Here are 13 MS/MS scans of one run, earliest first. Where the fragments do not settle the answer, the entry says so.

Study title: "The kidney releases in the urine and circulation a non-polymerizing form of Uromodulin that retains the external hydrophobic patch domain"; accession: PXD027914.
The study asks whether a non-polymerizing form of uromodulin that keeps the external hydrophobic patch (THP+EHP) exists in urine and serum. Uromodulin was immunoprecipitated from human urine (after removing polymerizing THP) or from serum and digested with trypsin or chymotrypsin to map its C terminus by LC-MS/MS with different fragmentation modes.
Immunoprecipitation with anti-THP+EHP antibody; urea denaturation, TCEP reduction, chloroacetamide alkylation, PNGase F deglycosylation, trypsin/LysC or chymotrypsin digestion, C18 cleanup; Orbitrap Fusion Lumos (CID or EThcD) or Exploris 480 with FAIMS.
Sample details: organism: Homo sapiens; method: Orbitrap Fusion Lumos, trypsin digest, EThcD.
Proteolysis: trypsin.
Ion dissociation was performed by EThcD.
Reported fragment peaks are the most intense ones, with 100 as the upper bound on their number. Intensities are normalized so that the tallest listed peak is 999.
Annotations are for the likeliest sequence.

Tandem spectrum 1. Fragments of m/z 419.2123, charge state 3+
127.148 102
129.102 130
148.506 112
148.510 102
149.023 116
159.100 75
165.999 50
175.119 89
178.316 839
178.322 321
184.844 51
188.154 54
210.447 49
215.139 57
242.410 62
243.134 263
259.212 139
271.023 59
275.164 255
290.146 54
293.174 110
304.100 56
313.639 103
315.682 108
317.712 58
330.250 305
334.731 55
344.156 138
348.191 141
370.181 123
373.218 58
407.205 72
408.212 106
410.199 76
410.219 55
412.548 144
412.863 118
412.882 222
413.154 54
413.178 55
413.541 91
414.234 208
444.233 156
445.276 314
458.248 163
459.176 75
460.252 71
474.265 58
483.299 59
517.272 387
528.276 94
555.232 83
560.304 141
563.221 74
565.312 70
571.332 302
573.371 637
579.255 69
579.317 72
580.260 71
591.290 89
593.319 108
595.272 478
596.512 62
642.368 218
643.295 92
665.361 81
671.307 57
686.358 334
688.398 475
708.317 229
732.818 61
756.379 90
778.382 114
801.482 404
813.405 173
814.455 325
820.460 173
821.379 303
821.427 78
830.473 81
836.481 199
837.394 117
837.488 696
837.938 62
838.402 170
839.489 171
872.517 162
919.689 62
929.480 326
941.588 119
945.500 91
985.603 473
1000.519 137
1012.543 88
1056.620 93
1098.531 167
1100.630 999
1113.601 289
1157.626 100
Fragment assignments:
m/z 175.119: y1 +R
m/z 373.218: y3 +PT
m/z 460.252: y4 +S
m/z 517.272: y5 +G
m/z 315.682: y6^2 +L
m/z 159.100: z1 +R
m/z 444.233: z4 +SPT
m/z 555.232: b5
m/z 313.639: b6^2 +A
m/z 370.181: b7^2 +L
m/z 459.176: c4
m/z 643.295: c6 +LA
m/z 756.379: c7 +L
m/z 813.405: c8 +G
m/z 407.205: c8^2
m/z 1098.531: c11 +SPT
Rank 1: HC(+57.02)SGLALGSPTR
Probability correct: 70%
Lower-ranked matches: none of these (30%)
Precursor neutral mass: 1254.615 Da

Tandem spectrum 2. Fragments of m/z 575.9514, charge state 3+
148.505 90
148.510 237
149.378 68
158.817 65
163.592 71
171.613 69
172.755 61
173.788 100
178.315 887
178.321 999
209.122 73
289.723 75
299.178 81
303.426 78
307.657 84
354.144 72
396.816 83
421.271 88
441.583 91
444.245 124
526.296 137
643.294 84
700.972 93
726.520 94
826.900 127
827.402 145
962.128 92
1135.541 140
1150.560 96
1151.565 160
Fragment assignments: none made
Rank 1: none found
Precursor neutral mass: 1724.832 Da

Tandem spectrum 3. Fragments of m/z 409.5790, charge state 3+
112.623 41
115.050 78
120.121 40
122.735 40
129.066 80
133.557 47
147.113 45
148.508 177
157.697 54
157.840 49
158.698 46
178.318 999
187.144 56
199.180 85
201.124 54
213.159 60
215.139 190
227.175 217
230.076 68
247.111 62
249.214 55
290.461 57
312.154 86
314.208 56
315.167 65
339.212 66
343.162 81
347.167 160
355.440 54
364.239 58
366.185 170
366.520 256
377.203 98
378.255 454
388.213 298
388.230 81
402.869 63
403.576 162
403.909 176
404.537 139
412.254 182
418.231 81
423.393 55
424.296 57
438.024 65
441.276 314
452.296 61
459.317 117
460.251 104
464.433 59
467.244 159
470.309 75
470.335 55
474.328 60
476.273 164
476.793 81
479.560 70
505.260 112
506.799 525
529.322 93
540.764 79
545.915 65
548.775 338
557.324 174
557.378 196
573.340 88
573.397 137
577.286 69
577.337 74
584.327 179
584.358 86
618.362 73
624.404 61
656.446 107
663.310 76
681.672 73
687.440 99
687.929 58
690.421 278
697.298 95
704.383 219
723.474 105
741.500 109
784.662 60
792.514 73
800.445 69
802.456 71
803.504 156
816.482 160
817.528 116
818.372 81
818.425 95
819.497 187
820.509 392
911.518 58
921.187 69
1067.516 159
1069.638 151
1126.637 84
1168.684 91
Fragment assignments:
m/z 506.799: y9^2
m/z 557.324: y10^2 +T
m/z 412.254: z3 +RPR
m/z 624.404: z5 +VI
m/z 723.474: z6 +V
m/z 441.276: z8^2 +AS
m/z 215.139: b2 +LT
m/z 418.231: c4
m/z 505.260: c5 +S
m/z 816.482: c8 +VVI
m/z 1069.638: c10 +RP
m/z 312.154: b3-H2O
m/z 187.144: a2
m/z 403.576: parent-H2O^3
m/z 403.909: parent-H2O^3 13C
Rank 1: LTDASVVIRPR
Probability correct: 95%
Formula: C53H95N17O16
Precursor mass error: +0.7 ppm
Intensity explained: 20%
Precursor neutral mass: 1225.715 Da
Order not shown by the fragments: V7-I8, R9-P10

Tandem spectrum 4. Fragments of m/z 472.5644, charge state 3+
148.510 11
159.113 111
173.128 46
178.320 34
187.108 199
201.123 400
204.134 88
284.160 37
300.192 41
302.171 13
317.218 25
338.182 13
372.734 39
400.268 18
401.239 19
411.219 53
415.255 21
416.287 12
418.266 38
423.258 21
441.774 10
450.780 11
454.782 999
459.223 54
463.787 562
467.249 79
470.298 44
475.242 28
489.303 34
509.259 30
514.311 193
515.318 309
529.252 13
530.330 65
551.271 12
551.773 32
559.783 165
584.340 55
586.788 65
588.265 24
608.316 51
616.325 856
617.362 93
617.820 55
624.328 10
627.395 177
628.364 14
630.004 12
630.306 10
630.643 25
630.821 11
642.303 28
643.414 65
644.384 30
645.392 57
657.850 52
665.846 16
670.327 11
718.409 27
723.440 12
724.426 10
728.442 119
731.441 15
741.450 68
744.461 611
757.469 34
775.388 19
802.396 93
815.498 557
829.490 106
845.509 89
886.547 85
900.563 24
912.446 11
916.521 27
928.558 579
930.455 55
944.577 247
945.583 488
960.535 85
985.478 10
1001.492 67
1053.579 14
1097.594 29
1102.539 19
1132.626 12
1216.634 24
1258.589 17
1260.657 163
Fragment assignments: none made
Rank 1: not identified
Precursor neutral mass: 1414.671 Da
Seems to contain ions of: VTTLNVLGK [z=2] - b2 201.123, y2 204.134, b3 302.171, y3 317.218, b4 415.255, y4 416.287, y5 530.330, b6 628.364, y6 643.414, b7 741.450, y7 744.461, y8 845.509

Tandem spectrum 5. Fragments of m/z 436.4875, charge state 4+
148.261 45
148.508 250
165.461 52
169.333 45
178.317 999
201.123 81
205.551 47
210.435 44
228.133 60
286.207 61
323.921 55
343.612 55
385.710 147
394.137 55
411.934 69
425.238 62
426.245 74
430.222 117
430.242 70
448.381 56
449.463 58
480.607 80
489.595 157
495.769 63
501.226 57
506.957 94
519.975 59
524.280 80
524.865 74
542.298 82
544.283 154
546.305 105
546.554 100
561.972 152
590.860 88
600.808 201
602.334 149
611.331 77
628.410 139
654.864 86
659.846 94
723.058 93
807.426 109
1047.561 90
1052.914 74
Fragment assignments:
m/z 385.710: y7^2
m/z 489.595: y13^3
m/z 426.245: z4
m/z 600.808: z11^2
m/z 495.769: c8^2
m/z 1047.561: c9 +G
m/z 524.280: c9^2
m/z 602.334: c10^2 +R
m/z 659.846: c11^2 +D
m/z 807.426: c14^2 +TPP
m/z 425.238: y4-NH3
Rank 1: IYLHAFLDGRDTPPK
Probability correct: 80%
Lower-ranked matches: none of these (20%)
Precursor neutral mass: 1741.921 Da

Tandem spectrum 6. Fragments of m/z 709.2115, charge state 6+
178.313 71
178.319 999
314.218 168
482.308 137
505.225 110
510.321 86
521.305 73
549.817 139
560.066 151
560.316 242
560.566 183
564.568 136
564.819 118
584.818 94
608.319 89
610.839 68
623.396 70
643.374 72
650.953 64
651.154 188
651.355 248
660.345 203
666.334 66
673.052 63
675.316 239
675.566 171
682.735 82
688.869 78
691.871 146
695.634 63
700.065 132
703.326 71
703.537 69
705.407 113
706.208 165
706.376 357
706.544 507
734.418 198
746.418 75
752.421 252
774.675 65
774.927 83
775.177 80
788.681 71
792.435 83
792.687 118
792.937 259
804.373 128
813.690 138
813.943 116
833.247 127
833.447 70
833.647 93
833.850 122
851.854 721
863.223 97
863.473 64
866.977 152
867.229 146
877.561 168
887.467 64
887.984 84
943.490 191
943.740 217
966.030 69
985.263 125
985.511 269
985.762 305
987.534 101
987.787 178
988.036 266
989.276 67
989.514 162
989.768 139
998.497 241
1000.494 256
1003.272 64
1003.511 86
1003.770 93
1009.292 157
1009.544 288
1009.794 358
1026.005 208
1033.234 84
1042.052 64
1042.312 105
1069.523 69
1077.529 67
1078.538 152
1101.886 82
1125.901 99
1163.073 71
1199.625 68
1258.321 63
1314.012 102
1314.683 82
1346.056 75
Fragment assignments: none made
Rank 1: unknown
Precursor neutral mass: 4249.225 Da

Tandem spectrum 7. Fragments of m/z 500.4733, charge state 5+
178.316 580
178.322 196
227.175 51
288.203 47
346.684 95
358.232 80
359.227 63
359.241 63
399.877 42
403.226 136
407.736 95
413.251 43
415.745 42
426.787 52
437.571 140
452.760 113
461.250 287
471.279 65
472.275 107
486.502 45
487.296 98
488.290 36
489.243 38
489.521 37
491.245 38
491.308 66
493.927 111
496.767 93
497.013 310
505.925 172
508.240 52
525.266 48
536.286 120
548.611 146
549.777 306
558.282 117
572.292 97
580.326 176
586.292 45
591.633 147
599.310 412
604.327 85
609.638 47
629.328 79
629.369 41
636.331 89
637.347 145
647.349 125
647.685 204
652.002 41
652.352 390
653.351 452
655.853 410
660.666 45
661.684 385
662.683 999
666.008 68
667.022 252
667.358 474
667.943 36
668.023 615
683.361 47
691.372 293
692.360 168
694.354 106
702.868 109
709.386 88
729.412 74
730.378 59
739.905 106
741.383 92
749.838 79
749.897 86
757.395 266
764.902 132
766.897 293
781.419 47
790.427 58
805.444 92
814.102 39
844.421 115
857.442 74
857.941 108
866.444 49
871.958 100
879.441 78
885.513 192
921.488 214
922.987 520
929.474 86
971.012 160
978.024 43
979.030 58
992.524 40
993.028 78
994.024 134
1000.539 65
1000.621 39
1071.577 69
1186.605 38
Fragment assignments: none made
Rank 1: unidentified
Precursor neutral mass: 2497.330 Da
Seems to contain ions of: KDYTIALVTHNMQQAIR [z=4] - y2 288.203, y3 359.241, y4 487.296, b4 508.240, b6 692.360, b7 805.444

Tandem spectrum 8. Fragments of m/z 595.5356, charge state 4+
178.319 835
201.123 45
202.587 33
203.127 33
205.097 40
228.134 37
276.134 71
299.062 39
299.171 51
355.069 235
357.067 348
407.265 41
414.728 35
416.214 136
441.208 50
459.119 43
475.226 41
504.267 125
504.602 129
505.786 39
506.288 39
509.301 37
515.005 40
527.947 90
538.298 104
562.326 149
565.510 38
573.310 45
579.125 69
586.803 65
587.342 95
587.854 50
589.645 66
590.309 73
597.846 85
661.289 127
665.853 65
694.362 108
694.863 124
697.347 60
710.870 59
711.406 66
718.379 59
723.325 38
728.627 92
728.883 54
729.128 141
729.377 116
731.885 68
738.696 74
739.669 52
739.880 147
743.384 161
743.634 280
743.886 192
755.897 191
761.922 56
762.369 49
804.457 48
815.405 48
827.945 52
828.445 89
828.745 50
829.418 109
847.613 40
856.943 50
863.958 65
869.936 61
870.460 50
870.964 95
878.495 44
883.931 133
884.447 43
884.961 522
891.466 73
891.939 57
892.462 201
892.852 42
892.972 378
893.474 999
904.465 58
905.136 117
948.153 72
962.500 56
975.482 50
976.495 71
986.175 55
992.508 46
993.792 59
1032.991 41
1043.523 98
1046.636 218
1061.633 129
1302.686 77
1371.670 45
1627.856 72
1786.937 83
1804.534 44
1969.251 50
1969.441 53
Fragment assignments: none made
Rank 1: no peptide assigned
Precursor neutral mass: 2378.113 Da

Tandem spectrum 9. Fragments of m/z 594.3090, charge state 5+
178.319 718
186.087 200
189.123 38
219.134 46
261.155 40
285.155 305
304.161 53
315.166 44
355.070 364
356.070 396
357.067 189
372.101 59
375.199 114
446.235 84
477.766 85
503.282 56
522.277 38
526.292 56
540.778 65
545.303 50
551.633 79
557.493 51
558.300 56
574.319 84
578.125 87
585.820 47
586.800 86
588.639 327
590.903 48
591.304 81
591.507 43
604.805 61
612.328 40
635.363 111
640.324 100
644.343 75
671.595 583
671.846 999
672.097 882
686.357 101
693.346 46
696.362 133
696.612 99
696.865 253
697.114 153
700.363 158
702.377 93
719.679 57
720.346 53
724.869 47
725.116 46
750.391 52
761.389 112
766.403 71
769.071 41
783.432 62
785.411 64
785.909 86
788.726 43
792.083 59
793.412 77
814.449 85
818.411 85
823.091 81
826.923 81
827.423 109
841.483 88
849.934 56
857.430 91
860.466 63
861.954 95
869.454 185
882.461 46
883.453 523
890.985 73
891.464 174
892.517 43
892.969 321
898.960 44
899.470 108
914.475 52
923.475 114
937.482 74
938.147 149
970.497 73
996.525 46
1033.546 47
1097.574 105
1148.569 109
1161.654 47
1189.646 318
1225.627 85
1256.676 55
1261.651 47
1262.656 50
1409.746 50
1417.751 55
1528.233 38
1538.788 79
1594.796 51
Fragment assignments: none made
Rank 1: none found
Precursor neutral mass: 2966.509 Da
Seems to contain ions of: GSLAAMLVAAER [z=2] - y2 304.161, y3 375.199, y4 446.235, y5 545.303, b7 644.343, b9 814.449, y8 860.466

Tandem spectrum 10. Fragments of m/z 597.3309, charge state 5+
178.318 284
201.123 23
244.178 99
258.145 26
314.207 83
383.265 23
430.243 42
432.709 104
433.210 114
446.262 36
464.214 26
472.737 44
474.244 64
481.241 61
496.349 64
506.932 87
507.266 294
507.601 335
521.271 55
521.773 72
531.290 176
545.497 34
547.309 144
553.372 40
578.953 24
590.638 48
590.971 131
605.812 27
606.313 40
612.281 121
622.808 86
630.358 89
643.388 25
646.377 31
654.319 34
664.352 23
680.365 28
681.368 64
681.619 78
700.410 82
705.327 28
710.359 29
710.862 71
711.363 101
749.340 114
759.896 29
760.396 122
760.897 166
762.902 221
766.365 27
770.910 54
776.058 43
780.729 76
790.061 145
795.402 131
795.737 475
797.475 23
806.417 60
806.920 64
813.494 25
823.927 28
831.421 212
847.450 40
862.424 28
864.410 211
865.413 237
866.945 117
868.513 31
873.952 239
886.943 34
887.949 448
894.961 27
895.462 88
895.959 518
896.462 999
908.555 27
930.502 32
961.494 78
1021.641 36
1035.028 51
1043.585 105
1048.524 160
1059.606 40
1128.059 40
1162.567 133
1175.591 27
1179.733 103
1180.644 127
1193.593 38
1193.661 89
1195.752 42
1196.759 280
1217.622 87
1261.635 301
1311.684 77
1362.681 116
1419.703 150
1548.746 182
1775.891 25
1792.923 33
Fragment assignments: none made
Rank 1: no confident match
Precursor neutral mass: 2981.618 Da
Seems to contain ions of: YSNVMHIVSNVTGELK [z=3] - y4 446.262, b4 464.214, y5 547.309, y6 646.377, y8 847.450, y10 1059.606

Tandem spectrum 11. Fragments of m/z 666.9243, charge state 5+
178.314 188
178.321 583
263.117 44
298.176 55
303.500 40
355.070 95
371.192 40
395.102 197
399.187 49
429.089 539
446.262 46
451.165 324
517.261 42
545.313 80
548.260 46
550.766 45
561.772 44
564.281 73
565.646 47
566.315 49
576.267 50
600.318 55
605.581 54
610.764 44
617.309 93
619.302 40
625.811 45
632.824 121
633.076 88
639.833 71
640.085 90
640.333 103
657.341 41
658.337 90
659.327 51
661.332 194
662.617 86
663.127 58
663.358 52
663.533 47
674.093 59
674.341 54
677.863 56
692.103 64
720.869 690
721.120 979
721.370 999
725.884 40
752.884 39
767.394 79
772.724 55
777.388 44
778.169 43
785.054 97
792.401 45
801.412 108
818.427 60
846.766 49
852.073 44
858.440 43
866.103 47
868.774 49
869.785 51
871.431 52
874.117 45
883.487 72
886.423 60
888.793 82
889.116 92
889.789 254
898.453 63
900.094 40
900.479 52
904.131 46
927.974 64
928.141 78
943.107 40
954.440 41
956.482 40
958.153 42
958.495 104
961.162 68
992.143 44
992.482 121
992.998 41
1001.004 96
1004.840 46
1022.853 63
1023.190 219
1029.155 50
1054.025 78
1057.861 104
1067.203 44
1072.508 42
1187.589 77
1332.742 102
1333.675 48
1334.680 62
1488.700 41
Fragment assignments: none made
Rank 1: unassigned
Precursor neutral mass: 3329.585 Da

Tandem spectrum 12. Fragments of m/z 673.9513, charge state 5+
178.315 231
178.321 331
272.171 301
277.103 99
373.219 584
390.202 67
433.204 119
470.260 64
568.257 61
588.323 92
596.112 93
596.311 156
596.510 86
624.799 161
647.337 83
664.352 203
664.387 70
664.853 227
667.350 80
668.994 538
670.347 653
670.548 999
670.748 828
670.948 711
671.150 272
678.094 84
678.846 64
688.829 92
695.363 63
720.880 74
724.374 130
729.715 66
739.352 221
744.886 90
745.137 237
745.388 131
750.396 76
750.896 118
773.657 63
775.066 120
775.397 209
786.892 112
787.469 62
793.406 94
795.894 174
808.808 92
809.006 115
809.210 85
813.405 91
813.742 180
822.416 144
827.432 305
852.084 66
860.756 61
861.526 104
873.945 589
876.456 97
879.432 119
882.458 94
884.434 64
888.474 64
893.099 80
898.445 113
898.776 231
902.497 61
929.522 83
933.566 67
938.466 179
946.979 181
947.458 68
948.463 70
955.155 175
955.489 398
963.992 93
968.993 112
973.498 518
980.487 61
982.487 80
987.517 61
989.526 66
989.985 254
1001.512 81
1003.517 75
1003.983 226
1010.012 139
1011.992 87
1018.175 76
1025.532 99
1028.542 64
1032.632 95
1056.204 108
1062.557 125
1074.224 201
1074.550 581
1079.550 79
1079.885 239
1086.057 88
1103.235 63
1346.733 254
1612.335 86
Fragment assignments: none made
Rank 1: no peptide assigned
Precursor neutral mass: 3364.720 Da

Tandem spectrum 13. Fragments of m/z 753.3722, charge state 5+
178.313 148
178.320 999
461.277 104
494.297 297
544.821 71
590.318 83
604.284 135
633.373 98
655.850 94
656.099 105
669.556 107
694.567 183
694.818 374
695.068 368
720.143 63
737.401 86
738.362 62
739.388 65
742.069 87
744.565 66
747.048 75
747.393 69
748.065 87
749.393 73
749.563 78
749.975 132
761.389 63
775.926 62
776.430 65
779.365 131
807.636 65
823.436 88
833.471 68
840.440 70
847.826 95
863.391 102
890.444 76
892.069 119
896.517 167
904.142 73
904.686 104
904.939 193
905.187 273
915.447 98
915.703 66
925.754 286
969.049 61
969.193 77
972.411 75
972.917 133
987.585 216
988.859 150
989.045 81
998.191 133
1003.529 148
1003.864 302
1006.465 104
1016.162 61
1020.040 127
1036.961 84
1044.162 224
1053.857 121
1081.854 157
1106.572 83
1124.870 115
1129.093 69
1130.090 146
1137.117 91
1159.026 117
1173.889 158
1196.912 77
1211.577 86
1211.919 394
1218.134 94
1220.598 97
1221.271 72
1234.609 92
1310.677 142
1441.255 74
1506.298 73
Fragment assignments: none made
Rank 1: unidentified
Precursor neutral mass: 3761.825 Da